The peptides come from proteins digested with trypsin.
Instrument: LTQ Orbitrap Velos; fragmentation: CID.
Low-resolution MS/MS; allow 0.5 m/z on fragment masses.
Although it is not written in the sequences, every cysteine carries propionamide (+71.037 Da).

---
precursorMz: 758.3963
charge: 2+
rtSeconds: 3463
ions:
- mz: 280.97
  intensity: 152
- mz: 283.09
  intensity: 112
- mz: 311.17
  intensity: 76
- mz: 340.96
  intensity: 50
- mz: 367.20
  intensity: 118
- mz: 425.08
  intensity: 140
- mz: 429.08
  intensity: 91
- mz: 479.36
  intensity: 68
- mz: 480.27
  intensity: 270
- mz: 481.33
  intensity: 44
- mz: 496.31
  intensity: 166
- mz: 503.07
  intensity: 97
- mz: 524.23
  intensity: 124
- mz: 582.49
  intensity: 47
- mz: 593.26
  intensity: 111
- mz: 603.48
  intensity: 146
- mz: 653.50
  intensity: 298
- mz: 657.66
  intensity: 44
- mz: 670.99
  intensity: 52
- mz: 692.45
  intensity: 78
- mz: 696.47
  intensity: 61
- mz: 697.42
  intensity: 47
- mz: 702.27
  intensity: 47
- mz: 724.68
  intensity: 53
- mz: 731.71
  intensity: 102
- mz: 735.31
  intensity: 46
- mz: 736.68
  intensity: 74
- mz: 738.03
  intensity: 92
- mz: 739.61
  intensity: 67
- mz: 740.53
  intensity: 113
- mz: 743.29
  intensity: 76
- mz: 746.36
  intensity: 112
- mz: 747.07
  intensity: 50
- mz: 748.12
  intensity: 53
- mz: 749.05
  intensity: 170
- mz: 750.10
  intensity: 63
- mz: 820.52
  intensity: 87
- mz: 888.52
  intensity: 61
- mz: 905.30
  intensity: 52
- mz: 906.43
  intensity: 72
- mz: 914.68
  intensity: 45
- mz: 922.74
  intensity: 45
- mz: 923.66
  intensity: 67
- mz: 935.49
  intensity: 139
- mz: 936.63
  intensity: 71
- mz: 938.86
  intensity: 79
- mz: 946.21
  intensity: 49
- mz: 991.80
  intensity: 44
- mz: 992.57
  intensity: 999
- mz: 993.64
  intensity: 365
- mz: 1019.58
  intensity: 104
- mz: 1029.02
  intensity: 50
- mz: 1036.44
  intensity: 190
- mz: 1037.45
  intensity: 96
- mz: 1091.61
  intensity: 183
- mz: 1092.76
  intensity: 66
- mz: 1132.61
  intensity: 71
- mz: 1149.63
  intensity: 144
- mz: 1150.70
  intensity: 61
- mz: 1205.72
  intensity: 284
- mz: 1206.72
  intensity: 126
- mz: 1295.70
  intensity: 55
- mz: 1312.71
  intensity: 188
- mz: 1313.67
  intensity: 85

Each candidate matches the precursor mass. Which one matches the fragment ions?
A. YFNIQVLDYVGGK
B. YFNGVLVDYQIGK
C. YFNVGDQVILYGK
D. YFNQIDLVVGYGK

Choice C (YFNVGDQVILYGK).

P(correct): 99%
Fragment ions: 992.57 is y9, 993.64 is y9+i, 1205.72 is y11, 480.27 is y4, 1036.44 is b9, 1312.71 is b11, 1091.61 is y10, 496.31 is a4, 603.48 is y11^2, 1149.63 is b10, 425.08 is b3, 935.49 is y8, 1206.72 is y11+i, 524.23 is b4, 367.20 is y3, 283.09 is a2, 593.26 is y5, 1037.45 is b9+i, 820.52 is y7, 1313.67 is b11+i, 692.45 is y6, 311.17 is b2, 906.43 is b8-17, 936.63 is y8+i, 1132.61 is b10-17, 1092.76 is y10+i, 1150.70 is b10+i, 1295.70 is b11-17, 481.33 is y4+i